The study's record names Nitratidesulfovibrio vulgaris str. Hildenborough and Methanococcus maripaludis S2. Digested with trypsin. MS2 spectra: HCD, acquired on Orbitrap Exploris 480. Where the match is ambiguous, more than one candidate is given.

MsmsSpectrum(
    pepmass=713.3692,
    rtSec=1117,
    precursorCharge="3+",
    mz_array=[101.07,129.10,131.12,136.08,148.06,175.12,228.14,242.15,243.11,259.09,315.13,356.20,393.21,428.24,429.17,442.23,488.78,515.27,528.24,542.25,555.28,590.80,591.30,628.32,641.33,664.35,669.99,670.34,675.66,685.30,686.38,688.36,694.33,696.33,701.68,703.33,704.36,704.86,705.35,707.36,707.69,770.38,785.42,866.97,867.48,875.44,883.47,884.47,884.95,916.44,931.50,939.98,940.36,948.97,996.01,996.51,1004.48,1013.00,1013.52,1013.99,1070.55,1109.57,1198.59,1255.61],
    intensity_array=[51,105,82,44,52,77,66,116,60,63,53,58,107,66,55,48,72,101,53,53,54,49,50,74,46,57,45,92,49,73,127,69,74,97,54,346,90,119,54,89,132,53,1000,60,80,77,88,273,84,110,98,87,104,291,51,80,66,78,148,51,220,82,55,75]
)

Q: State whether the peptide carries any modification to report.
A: No modifications to list.

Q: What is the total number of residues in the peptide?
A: A total of 18 residues.

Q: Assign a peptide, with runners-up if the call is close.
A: LQEGGREIPELPREKEEE [confident]

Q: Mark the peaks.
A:
101.07  imm Q
148.06  y1
242.15  b2
259.09  y2-H2O
315.13  internal-QEG
442.23  b8^2
515.27  y8^2
555.28  b10^2
628.32  y10^2
641.33  b6
675.66  y17^3
707.36  p-H2O^3
707.69  p-NH3^3
770.38  b7
866.97  b15^2
875.44  y15-H2O^2
883.47  b8
916.44  y7
931.50  b16^2
948.97  y16^2
996.01  b17^2
996.51  b17^2 iso1
1004.48  y17-NH3^2
1013.00  y17^2
1109.57  b10
1255.61  y10